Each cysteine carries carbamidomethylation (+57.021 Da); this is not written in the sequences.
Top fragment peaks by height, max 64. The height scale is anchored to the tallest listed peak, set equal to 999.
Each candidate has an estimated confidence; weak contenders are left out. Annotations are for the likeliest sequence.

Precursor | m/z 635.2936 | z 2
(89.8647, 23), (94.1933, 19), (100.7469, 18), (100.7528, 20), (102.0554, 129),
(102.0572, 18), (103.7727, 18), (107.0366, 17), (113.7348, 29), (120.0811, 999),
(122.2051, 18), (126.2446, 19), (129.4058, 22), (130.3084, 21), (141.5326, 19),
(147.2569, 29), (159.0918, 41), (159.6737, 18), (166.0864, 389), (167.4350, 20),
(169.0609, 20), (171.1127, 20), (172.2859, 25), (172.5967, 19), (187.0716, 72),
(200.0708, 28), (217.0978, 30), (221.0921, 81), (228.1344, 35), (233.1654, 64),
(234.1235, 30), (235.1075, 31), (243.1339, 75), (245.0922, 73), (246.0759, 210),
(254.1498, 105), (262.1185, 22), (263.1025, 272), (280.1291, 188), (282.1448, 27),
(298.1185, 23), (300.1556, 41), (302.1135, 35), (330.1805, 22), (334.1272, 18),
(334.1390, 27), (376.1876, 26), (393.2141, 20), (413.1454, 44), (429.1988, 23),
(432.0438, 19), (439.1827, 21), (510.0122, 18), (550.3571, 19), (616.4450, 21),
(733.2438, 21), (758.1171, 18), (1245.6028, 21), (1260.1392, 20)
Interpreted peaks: 166.0864 = y1, 280.1291 = y2, 393.2141 = y3, 187.0716 = b2, 300.1556 = b3, 429.1988 = b4, 262.1185 = y2-H2O, 263.1025 = y2-NH3, 376.1876 = y3-NH3, 169.0609 = b2-H2O, 282.1448 = b3-H2O, 102.0554 = a1, 171.1127 = int. GI, 228.1344 = int. IN, 243.1339 = int. IE, 302.1135 = int. WD, 120.0811 = immonium F, 159.0918 = immonium W
Potential peptides:
1. EGIEWDFINF, 99%
Monoisotopic mass: 1268.5714 Da
Precursor error: +1.0 ppm
Bond coverage: 6 of 9
Neutral mass: 1268.573 Da
Termini: one end was not made by the enzyme

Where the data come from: The digestion used trypsin. What were the spectra measured on? Q Exactive.